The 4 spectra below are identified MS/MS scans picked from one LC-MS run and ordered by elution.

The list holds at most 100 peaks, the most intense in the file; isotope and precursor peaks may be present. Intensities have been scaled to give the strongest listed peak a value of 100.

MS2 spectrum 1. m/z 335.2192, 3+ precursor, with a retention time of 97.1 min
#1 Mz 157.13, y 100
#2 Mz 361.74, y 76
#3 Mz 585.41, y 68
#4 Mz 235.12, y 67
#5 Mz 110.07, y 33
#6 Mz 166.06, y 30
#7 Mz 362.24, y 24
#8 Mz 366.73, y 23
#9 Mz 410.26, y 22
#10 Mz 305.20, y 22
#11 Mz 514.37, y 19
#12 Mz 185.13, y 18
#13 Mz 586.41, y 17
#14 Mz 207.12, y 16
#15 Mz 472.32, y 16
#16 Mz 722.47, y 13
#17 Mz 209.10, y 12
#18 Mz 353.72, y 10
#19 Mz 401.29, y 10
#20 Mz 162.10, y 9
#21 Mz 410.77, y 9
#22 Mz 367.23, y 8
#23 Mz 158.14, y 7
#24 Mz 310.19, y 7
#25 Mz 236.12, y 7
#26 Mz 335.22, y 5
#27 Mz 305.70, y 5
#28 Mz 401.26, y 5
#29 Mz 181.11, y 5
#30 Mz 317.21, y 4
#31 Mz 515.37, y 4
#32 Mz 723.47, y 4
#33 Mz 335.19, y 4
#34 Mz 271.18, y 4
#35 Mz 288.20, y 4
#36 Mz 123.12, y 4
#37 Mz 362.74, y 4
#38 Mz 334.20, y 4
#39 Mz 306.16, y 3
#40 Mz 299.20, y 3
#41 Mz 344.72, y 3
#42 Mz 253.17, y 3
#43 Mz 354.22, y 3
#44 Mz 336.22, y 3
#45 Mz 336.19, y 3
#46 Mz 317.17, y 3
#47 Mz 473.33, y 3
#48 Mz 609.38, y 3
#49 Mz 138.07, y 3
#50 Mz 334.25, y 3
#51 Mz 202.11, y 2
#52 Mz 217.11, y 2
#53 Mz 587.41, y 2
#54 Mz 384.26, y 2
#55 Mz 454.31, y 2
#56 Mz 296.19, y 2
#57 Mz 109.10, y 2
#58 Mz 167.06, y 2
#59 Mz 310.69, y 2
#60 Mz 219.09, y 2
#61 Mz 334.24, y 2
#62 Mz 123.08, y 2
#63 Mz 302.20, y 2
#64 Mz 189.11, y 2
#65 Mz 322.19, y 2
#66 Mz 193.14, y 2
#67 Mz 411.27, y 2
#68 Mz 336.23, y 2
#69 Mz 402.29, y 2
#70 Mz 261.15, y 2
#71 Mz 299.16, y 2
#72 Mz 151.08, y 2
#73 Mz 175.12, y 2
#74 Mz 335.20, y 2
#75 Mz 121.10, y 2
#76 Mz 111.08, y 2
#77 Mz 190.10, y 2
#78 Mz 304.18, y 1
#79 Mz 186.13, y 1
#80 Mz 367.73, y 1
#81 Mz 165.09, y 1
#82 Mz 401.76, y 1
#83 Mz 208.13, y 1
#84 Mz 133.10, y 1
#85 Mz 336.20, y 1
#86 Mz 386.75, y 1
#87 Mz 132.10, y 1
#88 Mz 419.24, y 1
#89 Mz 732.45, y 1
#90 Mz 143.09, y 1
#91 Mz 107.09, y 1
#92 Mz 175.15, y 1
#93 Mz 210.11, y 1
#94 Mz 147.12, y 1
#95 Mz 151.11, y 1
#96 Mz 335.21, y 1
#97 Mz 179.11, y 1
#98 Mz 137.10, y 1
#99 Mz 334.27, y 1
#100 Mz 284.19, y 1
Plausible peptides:
1) ALPHAILRL (99%)
Marked peaks:
| m/z | ion |
|---|---|
| 110.07 | imm H |
| 111.08 | imm H M+1 |
| 132.10 | y1 |
| 157.13 | a2 |
| 158.14 | a2 M+1 |
| 181.11 | int HA-CO |
| 185.13 | b2 |
| 186.13 | b2 M+1 |
| 207.12 | int PH-CO |
| 208.13 | int PH-CO M+1 |
| 209.10 | int HA |
| 210.11 | int HA M+1 |
| 235.12 | int PH |
| 236.12 | int PH M+1 |
| 271.18 | y2-NH3 |
| 288.20 | y2 |
| 306.16 | int PHA |
| 322.19 | int HAI |
| 361.74 | y6++ |
| 362.24 | y6++ M+1 |
| 362.74 | y6++ M+2 |
| 384.26 | y3-NH3 |
| 401.29 | y3 |
| 402.29 | y3 M+1 |
| 410.26 | y7++ |
| 410.77 | y7++ M+1 |
| 411.27 | y7++ M+2 |
| 419.24 | b4 |
| 454.31 | int AILR |
| 514.37 | y4 |
| 515.37 | y4 M+1 |
| 585.41 | y5 |
| 586.41 | y5 M+1 |
| 587.41 | y5 M+2 |
| 722.47 | y6 |
| 723.47 | y6 M+1 |

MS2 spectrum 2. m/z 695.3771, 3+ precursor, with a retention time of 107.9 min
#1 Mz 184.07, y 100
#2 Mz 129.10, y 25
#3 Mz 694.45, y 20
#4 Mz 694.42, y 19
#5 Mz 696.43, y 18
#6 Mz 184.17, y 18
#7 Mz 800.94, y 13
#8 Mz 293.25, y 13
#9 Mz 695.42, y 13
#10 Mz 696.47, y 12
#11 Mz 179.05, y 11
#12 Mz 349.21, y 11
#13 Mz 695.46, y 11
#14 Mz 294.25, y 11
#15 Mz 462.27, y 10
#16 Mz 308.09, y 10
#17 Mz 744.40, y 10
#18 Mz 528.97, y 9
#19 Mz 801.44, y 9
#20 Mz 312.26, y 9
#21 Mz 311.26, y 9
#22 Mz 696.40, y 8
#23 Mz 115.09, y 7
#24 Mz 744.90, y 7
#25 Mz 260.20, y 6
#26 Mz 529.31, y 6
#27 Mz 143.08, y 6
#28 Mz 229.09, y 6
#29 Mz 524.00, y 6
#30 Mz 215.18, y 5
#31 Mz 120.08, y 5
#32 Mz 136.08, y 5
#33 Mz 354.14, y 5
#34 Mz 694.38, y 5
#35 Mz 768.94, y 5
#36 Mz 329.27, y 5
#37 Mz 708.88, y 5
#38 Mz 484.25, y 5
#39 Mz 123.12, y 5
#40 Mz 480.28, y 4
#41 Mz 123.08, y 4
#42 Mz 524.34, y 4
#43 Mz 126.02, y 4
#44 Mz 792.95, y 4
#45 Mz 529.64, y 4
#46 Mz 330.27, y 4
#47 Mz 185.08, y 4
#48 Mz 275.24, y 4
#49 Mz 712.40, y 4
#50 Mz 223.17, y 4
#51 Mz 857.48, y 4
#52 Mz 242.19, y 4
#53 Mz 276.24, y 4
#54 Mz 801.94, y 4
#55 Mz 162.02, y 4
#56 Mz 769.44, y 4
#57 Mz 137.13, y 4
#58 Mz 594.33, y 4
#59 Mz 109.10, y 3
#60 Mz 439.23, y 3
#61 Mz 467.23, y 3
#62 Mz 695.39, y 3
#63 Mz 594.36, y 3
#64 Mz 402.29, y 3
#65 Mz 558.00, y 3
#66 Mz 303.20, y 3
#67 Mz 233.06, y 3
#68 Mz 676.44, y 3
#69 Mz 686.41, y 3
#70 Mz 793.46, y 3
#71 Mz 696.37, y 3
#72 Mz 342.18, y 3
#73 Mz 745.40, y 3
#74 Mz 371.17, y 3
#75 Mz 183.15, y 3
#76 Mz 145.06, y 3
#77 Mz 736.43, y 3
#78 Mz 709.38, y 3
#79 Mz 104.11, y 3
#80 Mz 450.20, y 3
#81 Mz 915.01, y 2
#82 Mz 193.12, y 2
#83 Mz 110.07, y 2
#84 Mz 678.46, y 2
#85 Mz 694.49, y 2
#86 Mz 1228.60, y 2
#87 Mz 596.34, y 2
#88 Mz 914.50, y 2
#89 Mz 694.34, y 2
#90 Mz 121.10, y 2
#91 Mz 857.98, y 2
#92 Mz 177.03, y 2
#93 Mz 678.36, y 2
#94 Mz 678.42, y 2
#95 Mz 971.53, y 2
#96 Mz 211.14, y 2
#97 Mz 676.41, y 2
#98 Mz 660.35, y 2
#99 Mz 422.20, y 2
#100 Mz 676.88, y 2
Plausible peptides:
1) AANNLLAGLRGEAM[Oxidation]PSELKL (90%)
Marked peaks:
| m/z | ion |
|---|---|
| 115.09 | a2 |
| 143.08 | b2 |
| 242.19 | y2-H2O |
| 260.20 | y2 |
| 354.14 | b4-NH3 |
| 371.17 | b4 |
| 467.23 | b5-NH3 |
| 484.25 | b5 |
| 676.88 | y13-CH4SO++ |
| 686.41 | y6 |
| 708.88 | y13++ |
| 709.38 | y13++ M+1 |
| 712.40 | y14-CH4SO++ |
| 744.40 | y14++ |
| 744.90 | y14++ M+1 |
| 745.40 | y14++ M+2 |
| 768.94 | y15-CH4SO++ |
| 769.44 | y7-CH4SO |
| 800.94 | y15++ |
| 801.44 | y15++ M+1 |
| 801.94 | y15++ M+2 |
| 857.48 | y16++ |
| 857.98 | y16++ M+1 |
| 914.50 | y17++ |
| 915.01 | y17++ M+1 |
| 971.53 | y18++ |

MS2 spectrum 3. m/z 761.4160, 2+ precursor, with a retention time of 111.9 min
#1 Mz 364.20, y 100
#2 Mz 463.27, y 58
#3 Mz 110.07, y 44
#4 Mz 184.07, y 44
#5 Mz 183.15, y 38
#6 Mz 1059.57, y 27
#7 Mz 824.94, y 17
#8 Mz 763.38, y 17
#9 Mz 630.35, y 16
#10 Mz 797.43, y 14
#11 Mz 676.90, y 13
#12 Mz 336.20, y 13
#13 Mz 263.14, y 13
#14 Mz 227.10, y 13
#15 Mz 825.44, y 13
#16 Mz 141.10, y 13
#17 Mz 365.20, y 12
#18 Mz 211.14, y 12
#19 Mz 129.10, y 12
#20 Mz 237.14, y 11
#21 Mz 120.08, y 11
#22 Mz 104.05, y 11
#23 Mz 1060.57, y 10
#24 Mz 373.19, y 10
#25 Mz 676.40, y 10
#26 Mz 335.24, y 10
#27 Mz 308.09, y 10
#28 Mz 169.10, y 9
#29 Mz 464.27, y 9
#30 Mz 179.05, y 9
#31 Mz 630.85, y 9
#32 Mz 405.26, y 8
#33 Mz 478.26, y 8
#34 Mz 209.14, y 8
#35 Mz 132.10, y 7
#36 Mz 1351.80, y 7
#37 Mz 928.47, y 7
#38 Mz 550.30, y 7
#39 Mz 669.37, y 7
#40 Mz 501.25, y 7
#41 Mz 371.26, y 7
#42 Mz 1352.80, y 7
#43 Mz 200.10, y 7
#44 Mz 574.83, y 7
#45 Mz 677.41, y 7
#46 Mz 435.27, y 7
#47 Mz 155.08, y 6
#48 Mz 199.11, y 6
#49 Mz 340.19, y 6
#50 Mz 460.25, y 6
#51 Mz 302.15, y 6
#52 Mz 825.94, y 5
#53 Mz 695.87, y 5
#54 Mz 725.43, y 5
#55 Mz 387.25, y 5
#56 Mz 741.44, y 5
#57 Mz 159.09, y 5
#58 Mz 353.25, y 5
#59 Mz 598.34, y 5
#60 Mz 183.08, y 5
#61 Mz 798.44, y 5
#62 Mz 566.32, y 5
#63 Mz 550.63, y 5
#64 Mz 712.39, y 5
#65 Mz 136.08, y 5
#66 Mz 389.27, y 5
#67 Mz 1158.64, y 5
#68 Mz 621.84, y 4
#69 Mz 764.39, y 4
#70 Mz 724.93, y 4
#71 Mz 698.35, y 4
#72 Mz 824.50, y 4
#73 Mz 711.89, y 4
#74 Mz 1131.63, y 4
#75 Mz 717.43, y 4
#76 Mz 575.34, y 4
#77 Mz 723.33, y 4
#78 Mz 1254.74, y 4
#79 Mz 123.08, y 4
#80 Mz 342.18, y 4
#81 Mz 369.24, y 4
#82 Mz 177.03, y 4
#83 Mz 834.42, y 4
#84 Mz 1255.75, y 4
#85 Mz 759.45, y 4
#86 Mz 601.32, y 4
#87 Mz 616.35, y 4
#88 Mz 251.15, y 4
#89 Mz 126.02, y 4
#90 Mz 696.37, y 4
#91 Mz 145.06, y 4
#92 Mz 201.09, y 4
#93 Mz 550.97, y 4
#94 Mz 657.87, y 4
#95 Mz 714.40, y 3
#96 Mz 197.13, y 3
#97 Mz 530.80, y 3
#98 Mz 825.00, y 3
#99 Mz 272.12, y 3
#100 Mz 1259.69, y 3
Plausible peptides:
1) [Acetyl]-ALHVPKAPGFAQML (99%)
Marked peaks:
| m/z | ion |
|---|---|
| 104.05 | imm M |
| 110.07 | imm H |
| 120.08 | imm F |
| 132.10 | y1 |
| 141.10 | int AP-CO |
| 155.08 | int PG |
| 169.10 | int AP |
| 197.13 | int VP |
| 200.10 | int AQ |
| 209.14 | int HV-CO |
| 237.14 | int HV |
| 251.15 | int LH |
| 263.14 | y2 |
| 302.15 | int PGF |
| 336.20 | a3 |
| 364.20 | b3 |
| 365.20 | b3 M+1 |
| 373.19 | y3-H2O |
| 435.27 | a4 |
| 463.27 | b4 |
| 464.27 | b4 M+1 |
| 501.25 | int PGFAQ |
| 530.80 | b10++ |
| 566.32 | b11++ |
| 598.34 | int PKAPGF |
| 621.84 | b12-NH3++ |
| 630.35 | b12++ |
| 630.85 | b12++ M+1 |
| 695.87 | b13++ |
| 696.37 | b13++ M+1 |
| 741.44 | b7-H2O |
| 759.45 | b7 |
| 763.38 | y7 |
| 764.39 | y7 M+1 |
| 834.42 | y8 |
| 1059.57 | y10 |
| 1060.57 | y10 M+1 |
| 1131.63 | b11 |
| 1158.64 | y11 |
| 1259.69 | b12 |

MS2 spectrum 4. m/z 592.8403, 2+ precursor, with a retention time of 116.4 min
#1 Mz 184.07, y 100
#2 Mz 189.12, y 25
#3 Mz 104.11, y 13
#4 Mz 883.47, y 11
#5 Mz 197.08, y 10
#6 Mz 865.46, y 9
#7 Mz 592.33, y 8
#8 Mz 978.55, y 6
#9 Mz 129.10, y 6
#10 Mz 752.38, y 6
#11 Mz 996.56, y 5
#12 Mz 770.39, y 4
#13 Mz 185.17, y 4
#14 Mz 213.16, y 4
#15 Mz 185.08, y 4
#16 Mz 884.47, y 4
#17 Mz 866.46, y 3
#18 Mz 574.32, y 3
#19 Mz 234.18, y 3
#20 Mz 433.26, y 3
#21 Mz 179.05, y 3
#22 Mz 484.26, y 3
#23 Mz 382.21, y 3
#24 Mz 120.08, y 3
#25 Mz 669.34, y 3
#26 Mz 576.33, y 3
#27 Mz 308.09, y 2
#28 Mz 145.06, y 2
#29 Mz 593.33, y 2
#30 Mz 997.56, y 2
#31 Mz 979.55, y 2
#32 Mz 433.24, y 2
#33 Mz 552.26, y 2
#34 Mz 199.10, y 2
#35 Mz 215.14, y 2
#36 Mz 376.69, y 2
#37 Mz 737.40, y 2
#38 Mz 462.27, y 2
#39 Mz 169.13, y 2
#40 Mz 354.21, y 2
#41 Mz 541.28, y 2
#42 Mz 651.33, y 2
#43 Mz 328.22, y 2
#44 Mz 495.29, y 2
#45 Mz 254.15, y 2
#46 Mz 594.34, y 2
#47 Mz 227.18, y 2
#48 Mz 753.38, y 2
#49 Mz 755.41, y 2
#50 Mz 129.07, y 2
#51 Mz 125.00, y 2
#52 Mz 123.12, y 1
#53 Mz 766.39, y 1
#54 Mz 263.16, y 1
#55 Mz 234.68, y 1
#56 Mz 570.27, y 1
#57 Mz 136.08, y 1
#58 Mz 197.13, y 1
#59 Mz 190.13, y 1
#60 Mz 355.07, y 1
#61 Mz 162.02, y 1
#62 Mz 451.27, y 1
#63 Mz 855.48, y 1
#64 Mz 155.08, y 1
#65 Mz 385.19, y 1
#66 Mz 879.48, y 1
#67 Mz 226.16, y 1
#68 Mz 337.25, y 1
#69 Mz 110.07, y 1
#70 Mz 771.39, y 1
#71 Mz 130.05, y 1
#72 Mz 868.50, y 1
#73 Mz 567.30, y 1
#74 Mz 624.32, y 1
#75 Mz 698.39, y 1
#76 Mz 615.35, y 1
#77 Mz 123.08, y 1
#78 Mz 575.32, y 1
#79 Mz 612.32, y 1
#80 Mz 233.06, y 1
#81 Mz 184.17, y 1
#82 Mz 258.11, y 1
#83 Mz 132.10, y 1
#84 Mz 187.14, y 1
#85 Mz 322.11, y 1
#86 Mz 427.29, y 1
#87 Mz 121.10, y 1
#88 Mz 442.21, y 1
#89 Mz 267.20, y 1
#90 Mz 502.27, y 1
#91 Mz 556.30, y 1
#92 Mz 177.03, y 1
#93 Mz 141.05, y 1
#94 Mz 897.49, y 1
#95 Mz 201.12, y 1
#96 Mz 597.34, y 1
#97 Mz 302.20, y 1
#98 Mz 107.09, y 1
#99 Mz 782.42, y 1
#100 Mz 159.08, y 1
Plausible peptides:
1) GAGPVGMVTLLVA (99%)
Marked peaks:
| m/z | ion |
|---|---|
| 129.07 | b2 |
| 189.12 | y2 |
| 190.13 | y2 M+1 |
| 254.15 | int GPV |
| 328.22 | int TLL |
| 354.21 | a5 |
| 382.21 | b5 |
| 385.19 | int PVGM |
| 427.29 | int VTLL |
| 484.26 | int PVGMV |
| 552.26 | b7-H2O |
| 570.27 | b7 |
| 651.33 | b8-H2O |
| 669.34 | b8 |
| 752.38 | b9-H2O |
| 753.38 | b9-H2O M+1 |
| 770.39 | b9 |
| 771.39 | b9 M+1 |
| 855.48 | a10 |
| 865.46 | b10-H2O |
| 866.46 | b10-H2O M+1 |
| 883.47 | b10 |
| 884.47 | b10 M+1 |
| 978.55 | b11-H2O |
| 979.55 | b11-H2O M+1 |
| 996.56 | b11 |
| 997.56 | b11 M+1 |

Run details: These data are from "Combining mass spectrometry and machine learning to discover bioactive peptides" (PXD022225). Sample organism: Mus musculus. Recorded for this sample: material: liver; strain: C57BL/KS; genotype: Lepr db/+; health: lean control; time: age 15 weeks. There was no protease digestion in this experiment. The technique used to fragment the peptides was HCD.